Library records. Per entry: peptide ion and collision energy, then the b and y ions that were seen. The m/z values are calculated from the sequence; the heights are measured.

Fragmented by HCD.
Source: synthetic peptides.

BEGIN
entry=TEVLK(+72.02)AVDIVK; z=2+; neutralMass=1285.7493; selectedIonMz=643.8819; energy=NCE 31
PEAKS
    147.113   14.8% y1
    231.098   69.8% b2
    246.181   7.5% y2
    322.187   2.3% b5++
    330.166   27.2% b3
    359.265   5.5% y3
    422.761   3.9% y7++
    443.250   3.8% b4
    474.292   17.2% y4
    479.303   6.8% y8++
    528.837   2.3% y9++
    573.361   7.2% y5
    644.398   100.0% y6
    714.403   0.4% b6
    844.514   31.0% y7
    928.499   1.0% b8
    957.598   22.4% y8
    1056.666   14.4% y9
END

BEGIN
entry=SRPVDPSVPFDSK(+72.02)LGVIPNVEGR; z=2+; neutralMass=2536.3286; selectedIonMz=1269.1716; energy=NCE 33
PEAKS
    175.119   6.0% y1
    232.140   4.8% y2
    244.140   5.5% b2
    555.289   100.0% b5
    671.347   5.7% y6
    838.442   3.8% b8
    940.521   3.1% y9
    1197.590   14.2% b11
    1340.753   18.7% y12
    1699.901   5.7% y15
    1983.055   28.1% y18
END

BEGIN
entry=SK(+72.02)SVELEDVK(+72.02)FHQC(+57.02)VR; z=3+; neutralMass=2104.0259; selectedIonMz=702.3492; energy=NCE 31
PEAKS
    175.119   62.3% y1
    274.187   9.9% y2
    288.155   100.0% b2
    358.695   1.4% b6++
    375.187   64.5% b3
    434.218   3.8% y3
    474.256   2.3% b4
    523.764   16.3% y7++
    530.264   4.5% b9++
    562.277   1.0% y4
    573.298   3.9% y8++
    716.383   13.8% b6
    751.875   1.0% y11++
    772.386   6.1% b12++
    836.415   1.4% b13++
    846.404   10.0% y6
    960.452   1.1% b8
    1009.504   1.0% y15++
    1145.588   0.8% y8
    1259.637   1.4% b10
END

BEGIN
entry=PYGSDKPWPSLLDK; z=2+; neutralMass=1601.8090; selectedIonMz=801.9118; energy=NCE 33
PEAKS
    147.113   100.0% y1
    261.123   34.6% b2
    262.140   75.9% y2
    375.224   31.8% y3
    520.204   32.6% b5
    648.299   58.2% b6
    672.393   65.0% y6
    931.431   30.2% b8
    955.525   68.3% y8
    1342.700   43.3% y12
END

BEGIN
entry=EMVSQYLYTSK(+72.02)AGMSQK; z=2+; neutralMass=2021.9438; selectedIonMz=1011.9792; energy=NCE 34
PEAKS
    147.113   18.1% y1
    261.090   79.2% b2
    275.171   6.8% y2
    360.159   20.0% b3
    362.203   48.7% y3
    493.244   22.3% y4
    550.265   74.3% y5
    621.302   73.7% y6
    738.313   11.8% b6
    821.419   30.0% y7
    908.451   42.9% y8
    1009.498   74.4% y9
    1172.562   100.0% y10
    1285.646   63.5% y11
    1448.709   52.3% y12
    1663.800   15.3% y14
END

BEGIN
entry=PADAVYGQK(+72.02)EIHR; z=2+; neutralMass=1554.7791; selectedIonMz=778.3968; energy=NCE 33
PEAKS
    169.097   18.2% b2
    175.119   55.7% y1
    284.124   84.4% b3
    312.178   17.2% y2
    355.161   100.0% b4
    425.262   9.5% y3
    454.230   22.5% b5
    551.786   4.4% y8++
    554.305   9.8% y4
    617.293   4.3% b6
    754.421   8.1% y5
    882.479   6.1% y6
    939.501   49.0% y7
    1102.564   62.5% y8
    1131.532   1.8% b10
    1201.632   11.5% y9
    1272.670   4.7% y10
    1387.696   3.2% y11
END

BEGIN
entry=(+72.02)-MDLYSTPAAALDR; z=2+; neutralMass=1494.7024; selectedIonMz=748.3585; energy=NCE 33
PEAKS
    175.119   21.1% y1
    290.146   3.7% y2
    357.201   1.4% y7++
    403.230   6.4% y3
    407.725   1.2% y8++
    474.267   7.1% y4
    545.304   3.4% y5
    616.341   2.8% y6
    713.394   79.7% y7
    814.442   24.6% y8
    901.474   100.0% y9
    1064.537   88.3% y10
    1177.621   4.7% y11
    1292.648   18.0% y12
END

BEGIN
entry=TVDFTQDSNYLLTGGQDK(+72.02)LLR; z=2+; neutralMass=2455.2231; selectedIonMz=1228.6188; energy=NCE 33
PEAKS
    175.119   18.9% y1
    201.123   15.2% b2
    288.203   10.1% y2
    316.150   34.9% b3
    401.287   10.0% y3
    463.219   7.3% b4
    564.266   4.1% b5
    601.403   37.0% y4
    692.325   2.3% b6
    716.430   10.1% y5
    807.352   3.3% b7
    844.489   4.6% y6
    901.510   23.7% y7
    958.532   79.0% y8
    1008.427   1.5% b9
    1059.579   100.0% y9
    1171.490   6.5% b10
    1172.663   80.4% y10
    1285.747   58.9% y11
    1448.811   24.1% y12
    1562.854   15.6% y13
    1649.886   19.5% y14
    1764.913   16.5% y15
    1892.971   5.1% y16
    1994.019   3.8% y17
END

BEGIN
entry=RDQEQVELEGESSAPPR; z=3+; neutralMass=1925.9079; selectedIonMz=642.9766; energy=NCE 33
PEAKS
    175.119   32.4% y1
    185.116   2.1% y3++
    265.122   3.9% b4++
    272.135   5.0% b2
    272.172   9.1% y2
    329.151   10.3% b5++
    369.224   68.0% y3
    378.685   10.9% b6++
    400.194   7.3% b3
    440.262   27.5% y4
    443.207   7.4% b7++
    499.749   3.7% b8++
    527.294   35.0% y5
    529.237   17.3% b4
    564.270   1.9% b9++
    592.781   2.1% b10++
    614.326   60.9% y6
    657.295   59.5% b5
    657.302   59.5% b11++
    743.368   16.8% y7
    756.363   49.3% b6
    800.390   75.8% y8
    828.379   1.6% b15++
    828.397   1.6% y15++
    885.406   100.0% b7
    929.432   42.6% y9
    998.490   34.7% b8
    1042.516   18.5% y10
    1127.533   23.1% b9
    1171.559   8.5% y11
    1184.554   14.7% b10
    1313.597   4.2% b11
END

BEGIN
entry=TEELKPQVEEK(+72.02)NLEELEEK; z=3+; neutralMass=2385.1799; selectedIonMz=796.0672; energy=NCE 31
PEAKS
    147.113   16.3% y1
    203.103   100.0% y3++
    231.098   89.7% b2
    276.155   21.6% y2
    360.140   46.3% b3
    405.198   18.8% y3
    445.229   10.2% y7++
    463.253   2.7% b8++
    473.224   18.7% b4
    518.282   19.1% y4
    527.774   2.8% b9++
    601.319   6.9% b5
    602.309   6.7% y9++
    647.325   25.4% y5
    666.830   0.9% y10++
    692.354   1.4% b11++
    698.372   1.6% b6
    731.351   2.4% y11++
    749.375   1.8% b12++
    776.367   43.2% y6
    780.886   0.4% y12++
    805.917   6.6% b13++
    826.430   11.6% b7
    889.451   24.6% y7
    893.441   11.2% y14++
    925.499   10.1% b8
    957.489   9.4% y15++
    1003.494   44.4% y8
    1014.031   4.0% y16++
    1054.542   8.2% b9
    1056.023   0.3% b17++
    1078.552   18.6% y17++
    1143.073   1.0% y18++
    1183.584   10.1% b10
    1203.610   12.2% y9
    1332.653   13.3% y10
    1383.700   0.1% b11
    1461.696   7.9% y11
    1497.743   1.7% b12
    1560.764   0.7% y12
    1739.870   0.4% b14
    1785.875   6.4% y14
END

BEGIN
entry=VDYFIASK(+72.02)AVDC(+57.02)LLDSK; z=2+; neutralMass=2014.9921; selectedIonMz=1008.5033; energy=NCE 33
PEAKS
    147.113   66.6% y1
    215.103   18.5% b2
    234.145   33.3% y2
    349.172   37.3% y3
    378.166   100.0% b3
    525.234   31.9% b4
    850.398   28.1% y7
END

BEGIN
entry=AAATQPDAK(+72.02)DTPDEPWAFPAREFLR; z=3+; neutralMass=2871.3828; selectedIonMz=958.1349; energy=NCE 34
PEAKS
    143.081   63.9% b2
    175.119   100.0% y1
    214.119   26.9% b3
    288.203   65.1% y2
    315.166   41.4% b4
    695.375   38.5% y11++
    759.896   55.5% y12++
    865.936   50.2% y14++
    916.460   97.7% y15++
    973.973   31.9% y16++
    1109.550   80.8% y18++
    1215.590   67.2% y20++
END